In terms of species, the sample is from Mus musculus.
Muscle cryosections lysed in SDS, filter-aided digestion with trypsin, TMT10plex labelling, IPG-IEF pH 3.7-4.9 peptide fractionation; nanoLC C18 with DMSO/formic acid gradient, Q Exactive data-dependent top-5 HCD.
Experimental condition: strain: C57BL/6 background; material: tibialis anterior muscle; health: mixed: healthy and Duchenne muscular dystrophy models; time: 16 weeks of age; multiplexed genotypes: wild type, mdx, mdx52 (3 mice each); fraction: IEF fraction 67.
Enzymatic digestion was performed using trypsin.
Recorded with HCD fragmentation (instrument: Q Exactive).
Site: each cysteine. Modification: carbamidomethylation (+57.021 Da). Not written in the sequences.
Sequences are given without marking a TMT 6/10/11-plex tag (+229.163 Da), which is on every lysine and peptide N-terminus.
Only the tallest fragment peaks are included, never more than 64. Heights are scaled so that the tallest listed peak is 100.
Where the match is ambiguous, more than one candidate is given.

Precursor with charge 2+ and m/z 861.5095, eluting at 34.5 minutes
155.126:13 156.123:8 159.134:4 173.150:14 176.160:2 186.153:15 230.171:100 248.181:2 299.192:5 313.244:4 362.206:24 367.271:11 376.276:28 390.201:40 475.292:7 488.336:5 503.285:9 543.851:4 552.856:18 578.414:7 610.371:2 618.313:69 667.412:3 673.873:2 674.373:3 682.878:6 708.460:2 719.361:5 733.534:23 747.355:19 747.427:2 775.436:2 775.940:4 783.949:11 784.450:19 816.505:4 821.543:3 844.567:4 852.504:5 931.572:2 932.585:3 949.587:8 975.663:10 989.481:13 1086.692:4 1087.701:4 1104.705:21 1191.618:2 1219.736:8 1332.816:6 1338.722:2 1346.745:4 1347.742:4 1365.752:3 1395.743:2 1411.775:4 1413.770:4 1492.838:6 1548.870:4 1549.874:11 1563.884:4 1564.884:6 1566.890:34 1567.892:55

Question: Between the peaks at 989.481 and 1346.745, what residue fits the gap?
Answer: The distance between the peaks is 357.264, which fits the residue mass of lysine (K) with a TMT 6/10/11-plex tag, 357.258.

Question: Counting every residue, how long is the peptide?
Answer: Number of residues: 8.

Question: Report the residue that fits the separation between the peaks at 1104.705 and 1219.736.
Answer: The gap amounts to 115.031; the matching residue is aspartate (D) at residue mass 115.027.

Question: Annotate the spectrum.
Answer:
m/z 376.276: y(1)
m/z 733.534: y(2)
m/z 975.663: y(4)
m/z 488.336: y(4)²⁺
m/z 1104.705: y(5)
m/z 552.856: y(5)²⁺
m/z 1219.736: y(6)
m/z 610.371: y(6)²⁺
m/z 1332.816: y(7)
m/z 390.201: b(1)
m/z 503.285: b(2)
m/z 618.313: b(3)
m/z 747.355: b(4)
m/z 989.481: b(6)
m/z 1346.745: b(7)
m/z 673.873: b(7)²⁺
m/z 844.567: y(3)-H2O
m/z 1086.692: y(5)-H2O
m/z 543.851: y(5)-H2O²⁺
m/z 362.206: a(1)
m/z 475.292: a(2)
m/z 719.361: a(4)
m/z 852.504: parent-H2O²⁺
m/z 230.171: cleaved tag
m/z 674.373: b(7)²⁺+i
m/z 1087.701: y(5)-H2O+i
m/z 1347.742: b(7)+i

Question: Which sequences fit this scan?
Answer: CLDEIEKK [0.99]

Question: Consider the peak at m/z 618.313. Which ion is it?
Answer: The ion observed at m/z 618.313 is b(3). It represents the first 3 residues (CLD), charge 1+.

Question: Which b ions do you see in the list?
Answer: b1, b2, b3, b4, b6 and b7.

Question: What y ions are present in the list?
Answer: y1, y2, y4, y5, y6 and y7.